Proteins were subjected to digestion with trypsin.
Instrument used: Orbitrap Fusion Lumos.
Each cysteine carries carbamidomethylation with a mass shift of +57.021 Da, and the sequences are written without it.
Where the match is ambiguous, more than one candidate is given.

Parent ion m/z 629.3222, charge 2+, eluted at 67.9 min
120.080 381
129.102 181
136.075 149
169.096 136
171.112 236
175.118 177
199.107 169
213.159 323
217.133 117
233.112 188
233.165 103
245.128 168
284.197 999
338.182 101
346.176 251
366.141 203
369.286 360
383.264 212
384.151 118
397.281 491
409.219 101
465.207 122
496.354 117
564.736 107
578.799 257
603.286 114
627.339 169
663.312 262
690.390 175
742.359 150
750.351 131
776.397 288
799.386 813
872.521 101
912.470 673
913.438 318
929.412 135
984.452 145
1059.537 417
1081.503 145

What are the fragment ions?
* 120.08 = imm F
* 171.11 = a2
* 175.12 = y1
* 199.11 = b2
* 346.18 = b3
* 578.80 = y10^2
* 627.34 = y5
* 742.36 = y6
* 799.39 = y7
* 912.47 = y8
* 1059.54 = y9

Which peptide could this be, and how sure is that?
TPFLGDMAHIR
Certainty: 0.99

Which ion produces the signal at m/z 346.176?
The annotation at m/z 346.176 is b3, which stands for the first 3 residues (TPF), charge 1+.

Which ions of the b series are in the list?
b2 and b3.